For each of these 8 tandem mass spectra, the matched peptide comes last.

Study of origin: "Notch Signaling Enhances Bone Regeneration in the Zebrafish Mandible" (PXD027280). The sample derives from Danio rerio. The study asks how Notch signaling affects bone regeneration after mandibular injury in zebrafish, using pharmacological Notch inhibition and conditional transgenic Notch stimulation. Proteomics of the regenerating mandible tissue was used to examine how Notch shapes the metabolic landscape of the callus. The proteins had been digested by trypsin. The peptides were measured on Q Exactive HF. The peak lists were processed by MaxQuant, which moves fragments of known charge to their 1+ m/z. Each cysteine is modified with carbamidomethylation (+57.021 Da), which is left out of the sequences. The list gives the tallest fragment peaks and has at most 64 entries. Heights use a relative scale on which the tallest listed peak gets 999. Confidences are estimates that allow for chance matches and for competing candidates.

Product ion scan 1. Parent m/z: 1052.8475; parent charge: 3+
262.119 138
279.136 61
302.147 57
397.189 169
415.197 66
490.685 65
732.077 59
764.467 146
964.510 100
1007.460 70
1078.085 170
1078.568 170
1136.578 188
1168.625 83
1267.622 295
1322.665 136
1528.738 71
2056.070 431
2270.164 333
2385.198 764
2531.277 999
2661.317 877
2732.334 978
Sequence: GFGYAEFDDVESLLQALSLNEENLGNRR, 90%
Bond coverage: 7 of 27; Order taken from the database: G1-G3, E6-F7, E11-R28
Matched peaks:
- y18+, 2056.070
- y19++, 1078.085
- y20+, 2270.164
- y21+, 2385.198
- y23+, 2661.317
- y24+, 2732.334
- b3+, 262.119
- y23-NH3++, 1322.665

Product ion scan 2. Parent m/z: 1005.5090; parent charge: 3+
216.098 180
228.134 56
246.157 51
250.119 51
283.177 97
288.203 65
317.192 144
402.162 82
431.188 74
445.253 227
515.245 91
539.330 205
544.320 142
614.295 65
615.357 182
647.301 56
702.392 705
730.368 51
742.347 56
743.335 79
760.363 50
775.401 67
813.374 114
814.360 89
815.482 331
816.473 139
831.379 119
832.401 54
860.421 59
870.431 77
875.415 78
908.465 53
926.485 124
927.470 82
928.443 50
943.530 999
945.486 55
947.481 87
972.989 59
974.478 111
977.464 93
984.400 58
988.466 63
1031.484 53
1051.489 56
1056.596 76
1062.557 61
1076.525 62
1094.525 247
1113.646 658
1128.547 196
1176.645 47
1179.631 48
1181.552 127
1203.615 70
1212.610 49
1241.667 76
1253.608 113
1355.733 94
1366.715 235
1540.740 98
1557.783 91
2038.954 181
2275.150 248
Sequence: SQNTSLEAIVQNATSDNQGIQLSAVQAAR, 99%
Bond coverage: 15 of 28; Order taken from the database: S1-Q2, N3-T4, S5-A8, I9-T14, S15-D16, N17-Q18, A28-R29
Matched peaks:
- y2+, 246.157
- y3+, 317.192
- y4+, 445.253
- y5+, 544.320
- y6+, 615.357
- y7+, 702.392
- y8+, 815.482
- y9+, 943.530
- y10+, 1056.596
- y11+, 1113.646
- y13+, 1355.733
- y15+, 1557.783
- b2+, 216.098
- b4+, 431.188
- b8+, 831.379
- b7-H2O+, 742.347
- b7-NH3+, 743.335
- b8-H2O+, 813.374
- b8-NH3+, 814.360
- internal VQ, 228.134

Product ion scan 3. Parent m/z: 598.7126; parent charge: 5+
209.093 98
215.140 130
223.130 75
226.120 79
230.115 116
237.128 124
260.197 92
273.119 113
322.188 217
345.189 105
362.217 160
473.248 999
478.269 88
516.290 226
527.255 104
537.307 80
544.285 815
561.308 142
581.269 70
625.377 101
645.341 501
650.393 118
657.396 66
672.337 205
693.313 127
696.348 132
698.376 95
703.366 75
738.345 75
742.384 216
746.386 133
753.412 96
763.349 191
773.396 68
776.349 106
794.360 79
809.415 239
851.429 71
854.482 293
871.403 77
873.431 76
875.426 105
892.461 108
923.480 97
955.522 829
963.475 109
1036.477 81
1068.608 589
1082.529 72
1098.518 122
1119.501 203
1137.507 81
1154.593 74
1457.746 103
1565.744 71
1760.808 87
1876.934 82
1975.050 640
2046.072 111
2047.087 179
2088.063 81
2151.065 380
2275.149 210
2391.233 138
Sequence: RTSQAQSGQAPSHELETIITTQHEVLK, 90%
Bond coverage: 12 of 26; Order taken from the database: R1-S3, S7-Q9, P11-I18, H23-V25, L26-K27
Matched peaks:
- y2+, 260.197
- y5+, 625.377
- y6+, 753.412
- y7+, 854.482
- y8+, 955.522
- y8++, 478.269
- y9+, 1068.608
- y17+, 1975.050
- y18+, 2046.072
- y21+++, 773.396
- b3+, 345.189
- b4+, 473.248
- b4++, 237.128
- b5+, 544.285
- b6+, 672.337
- b21+++, 746.386
- b5-NH3+, 527.255
- a5+, 516.290
- internal TI, 215.140
- internal TQ, 230.115
- internal QSG, 273.119
- y18+ isotope, 2047.087

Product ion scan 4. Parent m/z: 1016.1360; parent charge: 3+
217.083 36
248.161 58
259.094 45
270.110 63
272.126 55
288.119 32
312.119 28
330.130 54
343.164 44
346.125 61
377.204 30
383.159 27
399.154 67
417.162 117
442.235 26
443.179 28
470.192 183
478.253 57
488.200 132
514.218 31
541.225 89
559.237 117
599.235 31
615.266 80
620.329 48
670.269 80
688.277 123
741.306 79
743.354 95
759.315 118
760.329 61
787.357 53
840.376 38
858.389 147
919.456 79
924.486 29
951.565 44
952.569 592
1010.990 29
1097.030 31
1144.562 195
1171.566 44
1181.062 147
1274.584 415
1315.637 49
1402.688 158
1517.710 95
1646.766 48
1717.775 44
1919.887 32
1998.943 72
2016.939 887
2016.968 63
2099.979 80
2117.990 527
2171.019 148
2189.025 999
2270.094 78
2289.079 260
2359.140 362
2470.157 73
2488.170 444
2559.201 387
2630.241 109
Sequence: ASEEAAEAVATPTTAEDKPEENGQAATETK, 99%
Bond coverage: 21 of 29; Order taken from the database: A1-E3, P19-E20, N22-Q24, T29-K30
Matched peaks:
- y2+, 248.161
- y3+, 377.204
- y4+, 478.253
- y6+, 620.329
- y9+, 919.456
- y12+, 1274.584
- y13+, 1402.688
- y14+, 1517.710
- y15+, 1646.766
- y16+, 1717.775
- y18+, 1919.887
- y19+, 2016.939
- y20+, 2117.990
- y21+, 2189.025
- y22++, 1144.562
- y23+, 2359.140
- y24+, 2488.170
- y25+, 2559.201
- y26+, 2630.241
- y26++, 1315.637
- b3+, 288.119
- b4+, 417.162
- b5+, 488.200
- b6+, 559.237
- b7+, 688.277
- b8+, 759.315
- b9+, 858.389
- b20+, 1998.943
- y20-H2O+, 2099.979
- y21-H2O+, 2171.019
- y22-H2O+, 2270.094
- y23-NH3++, 1171.566
- y24-H2O+, 2470.157
- b3-H2O+, 270.110
- b4-H2O+, 399.154
- b5-H2O+, 470.192
- b6-H2O+, 541.225
- b7-H2O+, 670.269
- b8-H2O+, 741.306
- b9-H2O+, 840.376
- internal SE, 217.083
- internal EE, 259.094
- internal EAA, 272.126
- internal EEA-H2O, 312.119
- internal EEA, 330.130
- internal AAEA, 343.164
- internal SEE, 346.125
- internal PTTAED, 615.266

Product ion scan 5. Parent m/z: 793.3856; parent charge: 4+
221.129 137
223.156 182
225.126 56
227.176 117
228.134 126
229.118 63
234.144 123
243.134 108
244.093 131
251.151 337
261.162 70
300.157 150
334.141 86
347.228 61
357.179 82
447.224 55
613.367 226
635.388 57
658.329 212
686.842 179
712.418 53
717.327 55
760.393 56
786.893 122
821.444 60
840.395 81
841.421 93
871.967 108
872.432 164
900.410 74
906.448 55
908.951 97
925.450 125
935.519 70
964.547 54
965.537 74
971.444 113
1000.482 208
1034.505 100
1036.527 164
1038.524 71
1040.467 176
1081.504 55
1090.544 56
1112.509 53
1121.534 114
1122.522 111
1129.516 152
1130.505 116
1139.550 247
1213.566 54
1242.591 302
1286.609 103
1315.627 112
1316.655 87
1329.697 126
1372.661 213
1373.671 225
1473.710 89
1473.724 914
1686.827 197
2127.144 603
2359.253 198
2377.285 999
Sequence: LLYSGQSYCGLIENVTGPFAQCHDIISK, 90%
Bond coverage: 12 of 27; Order taken from the database: Y3-G10, I12-E13, P18-A20, C22-I25, S27-K28
Matched peaks:
- y2+, 234.144
- y3+, 347.228
- y7+, 872.432
- y8+, 1000.482
- y11+, 1315.627
- y11++, 658.329
- y12+, 1372.661
- y12++, 686.842
- y13+, 1473.710
- y14++, 786.893
- y15+, 1686.827
- b2+, 227.176
- b10+, 1129.516
- b11+, 1242.591
- y20-NH3++, 1121.534
- internal IEN, 357.179
- y12+ isotope, 1373.671

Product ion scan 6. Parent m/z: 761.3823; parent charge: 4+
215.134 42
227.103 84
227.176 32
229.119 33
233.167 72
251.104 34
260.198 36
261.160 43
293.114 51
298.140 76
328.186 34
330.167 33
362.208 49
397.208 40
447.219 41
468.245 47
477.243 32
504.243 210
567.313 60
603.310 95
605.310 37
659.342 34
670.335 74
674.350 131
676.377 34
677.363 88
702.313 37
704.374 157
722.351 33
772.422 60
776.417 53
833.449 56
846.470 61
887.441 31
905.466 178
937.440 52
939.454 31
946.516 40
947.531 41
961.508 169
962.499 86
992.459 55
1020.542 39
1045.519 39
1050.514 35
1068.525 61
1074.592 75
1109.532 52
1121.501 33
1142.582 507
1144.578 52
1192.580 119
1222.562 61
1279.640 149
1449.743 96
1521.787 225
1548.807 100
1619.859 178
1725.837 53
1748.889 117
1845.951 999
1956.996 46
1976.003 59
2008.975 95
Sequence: LFTLDSLDYEPEAVAVHPGGGTVAVGGADGK, 99%
Bond coverage: 16 of 30; Order taken from the database: L1-F2, L4-D8, A15-V16, G19-V23, G27-K31
Matched peaks:
- y5+, 447.219
- y6+, 504.243
- y7+, 603.310
- y8+, 674.350
- y13+, 1045.519
- y14+, 1142.582
- y15+, 1279.640
- y17+, 1449.743
- y18+, 1548.807
- y19+, 1619.859
- y20+, 1748.889
- y21+, 1845.951
- b2+, 261.160
- b3+, 362.208
- b8+, 905.466
- b9+, 1068.525
- y22-H2O+, 1956.996
- b6-H2O+, 659.342
- b7-H2O+, 772.422
- b8-H2O+, 887.441
- b9-H2O+, 1050.514
- a2+, 233.167
- internal EP, 227.103
- internal LD, 229.119
- internal YE, 293.114
- internal PEA, 298.140
- internal TLD, 330.167
- internal PEAV, 397.208
- internal PEAVA, 468.245
- internal PEAVAV, 567.313

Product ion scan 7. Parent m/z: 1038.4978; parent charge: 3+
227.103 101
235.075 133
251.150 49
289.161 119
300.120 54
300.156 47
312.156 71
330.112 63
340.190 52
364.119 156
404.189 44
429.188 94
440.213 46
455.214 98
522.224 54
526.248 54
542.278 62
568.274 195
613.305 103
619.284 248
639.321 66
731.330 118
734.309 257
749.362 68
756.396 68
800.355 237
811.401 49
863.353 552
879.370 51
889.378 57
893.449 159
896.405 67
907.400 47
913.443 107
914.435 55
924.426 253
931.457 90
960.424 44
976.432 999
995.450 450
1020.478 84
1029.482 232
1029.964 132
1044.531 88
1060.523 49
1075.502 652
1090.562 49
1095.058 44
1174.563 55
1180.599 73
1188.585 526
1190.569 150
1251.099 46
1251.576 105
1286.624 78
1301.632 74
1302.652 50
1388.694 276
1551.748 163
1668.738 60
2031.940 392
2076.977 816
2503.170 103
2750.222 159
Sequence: VVTM[+15.9949]DTNFAPVDQQYSIIVLEDSQDNR, 90%
Bond coverage: 12 of 26; Order taken from the database: V1-F8, P10-Q14, S16-I17, S23-Q24, N26-R27
Matched peaks:
- y2+, 289.161
- y3+, 404.189
- y5+, 619.284
- y6+, 734.309
- y7+, 863.353
- y8+, 976.432
- y9+, 1075.502
- y10+, 1188.585
- y12+, 1388.694
- y13+, 1551.748
- b8+, 924.426
- b9+, 995.450
- b8-NH3+, 907.400
- b9-CH4SO+, 931.457
- b11-NH3+, 1174.563
- internal PVD, 312.156
- internal TM[+15.9949]D, 364.119
- internal PVDQ, 440.213
- internal PVDQQ, 568.274

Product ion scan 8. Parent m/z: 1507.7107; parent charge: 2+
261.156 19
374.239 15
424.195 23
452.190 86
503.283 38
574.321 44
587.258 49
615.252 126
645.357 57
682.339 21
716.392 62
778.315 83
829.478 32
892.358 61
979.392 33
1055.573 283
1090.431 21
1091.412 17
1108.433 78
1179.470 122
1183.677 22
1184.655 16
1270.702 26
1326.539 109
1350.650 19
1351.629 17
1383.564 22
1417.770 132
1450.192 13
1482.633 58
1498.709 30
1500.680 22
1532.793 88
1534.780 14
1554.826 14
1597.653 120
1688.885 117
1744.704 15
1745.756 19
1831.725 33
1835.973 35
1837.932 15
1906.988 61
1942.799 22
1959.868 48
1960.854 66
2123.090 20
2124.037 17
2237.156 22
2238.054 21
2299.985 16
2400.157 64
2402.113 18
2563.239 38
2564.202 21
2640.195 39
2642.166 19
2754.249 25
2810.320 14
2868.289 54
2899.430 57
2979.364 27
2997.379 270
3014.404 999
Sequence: DAQHYYNSEAFGVDFSKPEIAAAEINK, 99%
Bond coverage: 24 of 26; Order taken from the database: A2-Q3, P18-E19
Matched peaks:
- y2+, 261.156
- y3+, 374.239
- y4+, 503.283
- y5+, 574.321
- y6+, 645.357
- y7+, 716.392
- y8+, 829.478
- y10+, 1055.573
- y11+, 1183.677
- y12+, 1270.702
- y13+, 1417.770
- y14+, 1532.793
- y16+, 1688.885
- y17+, 1835.973
- y18+, 1906.988
- y22+, 2400.157
- y23+, 2563.239
- y24++, 1350.650
- y26++, 1450.192
- b4+, 452.190
- b5+, 615.252
- b6+, 778.315
- b7+, 892.358
- b8+, 979.392
- b9+, 1108.433
- b10+, 1179.470
- b11+, 1326.539
- b12+, 1383.564
- b13+, 1482.633
- b14+, 1597.653
- b17+, 1959.868
- b25+, 2754.249
- b26+, 2868.289
- y25-H2O+, 2810.320
- b9-H2O+, 1090.431
- b9-NH3+, 1091.412
- a4+, 424.195
- a5+, 587.258
- precursor-H2O++, 1498.709
- precursor+, 3014.404